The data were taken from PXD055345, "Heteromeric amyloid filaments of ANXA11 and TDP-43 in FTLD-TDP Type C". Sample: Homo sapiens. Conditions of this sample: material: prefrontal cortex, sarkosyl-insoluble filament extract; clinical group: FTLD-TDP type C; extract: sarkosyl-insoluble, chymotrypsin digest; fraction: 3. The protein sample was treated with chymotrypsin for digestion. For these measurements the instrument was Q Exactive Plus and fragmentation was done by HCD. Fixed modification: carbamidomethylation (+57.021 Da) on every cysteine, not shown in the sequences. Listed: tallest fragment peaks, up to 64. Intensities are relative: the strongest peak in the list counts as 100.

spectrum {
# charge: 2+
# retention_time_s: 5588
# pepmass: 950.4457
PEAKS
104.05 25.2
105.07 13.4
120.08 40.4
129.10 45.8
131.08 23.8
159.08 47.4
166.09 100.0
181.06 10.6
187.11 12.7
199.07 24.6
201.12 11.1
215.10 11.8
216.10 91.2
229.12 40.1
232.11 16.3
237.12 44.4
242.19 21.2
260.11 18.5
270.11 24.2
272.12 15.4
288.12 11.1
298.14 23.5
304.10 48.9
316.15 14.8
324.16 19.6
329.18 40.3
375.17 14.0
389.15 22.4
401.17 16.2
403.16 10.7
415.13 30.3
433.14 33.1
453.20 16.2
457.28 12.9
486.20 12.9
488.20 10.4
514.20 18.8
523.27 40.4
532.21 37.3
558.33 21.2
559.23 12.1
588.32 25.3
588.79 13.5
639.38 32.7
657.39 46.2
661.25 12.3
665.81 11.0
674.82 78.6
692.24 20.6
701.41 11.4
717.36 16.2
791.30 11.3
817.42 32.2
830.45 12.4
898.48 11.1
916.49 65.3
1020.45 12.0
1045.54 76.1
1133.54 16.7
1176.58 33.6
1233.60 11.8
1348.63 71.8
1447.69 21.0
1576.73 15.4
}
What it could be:
  SQLKTVCVEMGDVESAF | 0.99
Modified residues: only the fixed ones; Chemical formula: C80H130N20O29S2; Observed mass: 1898.877 Da; Order taken from the database: S1-Q2
Fragment matches:
y1: 166.09
b2: 216.10
b12 2+: 674.82
b9: 1045.54
b12: 1348.63
b8: 916.49
int(MGD): 304.10
int(SA): 159.08
b6: 657.39
y2: 237.12
b9 2+: 523.27
immonium F: 120.08
b3: 329.18
int(VE): 229.12
b10: 1176.58
int(EMGD): 433.14
b6-H2O: 639.38
b7: 817.42
immonium M: 104.05
b2-NH3: 199.07
int(ESA-H2O): 270.11
int(SA-CO): 131.08
int(VES-H2O): 298.14
int(CVE): 389.15
b5: 558.33
int(LK): 242.19
b13: 1447.69
y3: 324.16
int(VC): 260.11
int(VC-CO): 232.11
y4: 453.20
int(GDVE): 401.17
int(GDV): 272.12
b14: 1576.73
int(VES): 316.15
b10 2+: 588.79
b4: 457.28
int(DV-CO): 187.11
b11: 1233.60
int(DV): 215.10
int(TV): 201.12
int(ESA): 288.12
b8-H2O: 898.48
b12-H2O 2+: 665.81
int(MGDV): 403.16